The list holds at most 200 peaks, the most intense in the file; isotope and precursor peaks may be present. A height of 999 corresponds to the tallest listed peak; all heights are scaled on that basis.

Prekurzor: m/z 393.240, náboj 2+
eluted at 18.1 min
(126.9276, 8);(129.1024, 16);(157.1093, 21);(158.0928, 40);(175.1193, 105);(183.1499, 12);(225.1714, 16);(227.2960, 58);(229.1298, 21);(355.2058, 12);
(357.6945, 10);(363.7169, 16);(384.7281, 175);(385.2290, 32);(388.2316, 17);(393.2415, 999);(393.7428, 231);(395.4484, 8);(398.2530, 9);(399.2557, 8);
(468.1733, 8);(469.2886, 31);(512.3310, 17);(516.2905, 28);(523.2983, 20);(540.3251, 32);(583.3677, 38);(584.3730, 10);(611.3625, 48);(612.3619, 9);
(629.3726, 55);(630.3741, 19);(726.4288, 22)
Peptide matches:
- RLQAAAR | 0.99
Modifications: none
Elemental formula: C32H60N14O9
Intensity explained: 91%
Precursor neutral mass: 784.465 Da
Ion assignments: 157.1093 is y1-18 | 158.0928 is y1-17 | 175.1193 is y1 | 229.1298 is y2-17 | 384.7281 is p-17^2+ | 385.2290 is p-17^2+ isotope | 388.2316 is y4 | 393.2415 is p^2+ | 393.7428 is p^2+ isotope | 398.2530 is b3 | 469.2886 is b4 | 512.3310 is a5 | 516.2905 is y5 | 523.2983 is b5-17 | 540.3251 is b5 | 583.3677 is a6 | 584.3730 is a6 isotope | 611.3625 is b6 | 612.3619 is b6 isotope | 629.3726 is y6 | 630.3741 is y6 isotope

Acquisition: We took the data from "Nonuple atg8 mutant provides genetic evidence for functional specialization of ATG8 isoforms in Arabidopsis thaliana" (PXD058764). Organism of origin: Arabidopsis thaliana. The sample: strain: Col-0; material: seedlings, 7-day-old; extract: streptavidin pull-down of biotinylated proteins, on-bead trypsin digest. The peptides result from digestion with trypsin. Measured on Orbitrap Exploris 480 (HCD).